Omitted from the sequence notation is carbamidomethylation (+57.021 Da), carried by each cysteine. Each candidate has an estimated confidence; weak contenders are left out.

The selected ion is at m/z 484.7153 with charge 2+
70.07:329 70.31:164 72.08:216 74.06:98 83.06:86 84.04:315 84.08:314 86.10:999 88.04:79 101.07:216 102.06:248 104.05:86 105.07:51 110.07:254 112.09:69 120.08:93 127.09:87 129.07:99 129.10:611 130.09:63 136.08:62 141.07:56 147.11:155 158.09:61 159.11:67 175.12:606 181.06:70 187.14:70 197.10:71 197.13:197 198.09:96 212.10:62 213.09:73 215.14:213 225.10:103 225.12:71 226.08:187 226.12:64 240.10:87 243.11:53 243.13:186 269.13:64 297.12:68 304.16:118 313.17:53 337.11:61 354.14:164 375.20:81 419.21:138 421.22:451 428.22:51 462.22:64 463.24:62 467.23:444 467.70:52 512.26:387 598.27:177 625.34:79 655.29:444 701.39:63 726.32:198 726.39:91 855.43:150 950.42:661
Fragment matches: 175.12 y1; 467.23 y3; 655.29 y5; 84.04 Imm-E-H2O; 102.06 Imm-E; 101.07 a1; 726.32 y6; 226.08 b2-NH3; 598.27 y4; 354.14 b4-NH3; 304.16 y2; 225.10 b2-H2O; 104.05 Imm-M; 112.09 Imm-R-NH3; 297.12 b3-NH3; 136.08 Imm-Y; 158.09 y1-NH3; 243.11 b2
ID: QNAGMYER
Posterior probability: 99%
Precursor error: -2.2 ppm
Backbone bonds with an ion: 6 of 7
Protein: tRNA (guanosine(18)-2'-O)-methyltransferase (trmH, A0A7H8UAV3)
Position in protein: 166-173
Order not shown by the fragments: Q1-N2

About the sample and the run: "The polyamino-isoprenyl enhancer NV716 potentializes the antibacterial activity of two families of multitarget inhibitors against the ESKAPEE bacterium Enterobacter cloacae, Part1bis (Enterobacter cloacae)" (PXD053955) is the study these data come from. This one is from Enterobacter cloacae. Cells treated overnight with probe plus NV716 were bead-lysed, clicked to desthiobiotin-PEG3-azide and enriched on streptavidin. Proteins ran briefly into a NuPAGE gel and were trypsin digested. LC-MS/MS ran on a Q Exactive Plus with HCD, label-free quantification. Recorded for this sample: strain: ATCC 23355; material: cell lysate; extract: streptavidin enrichment of click-labelled proteins. Protease for the digest: trypsin. Instrument used: Q Exactive Plus. Fragment m/z values are singly charged equivalents where a charge could be assigned, and as recorded otherwise.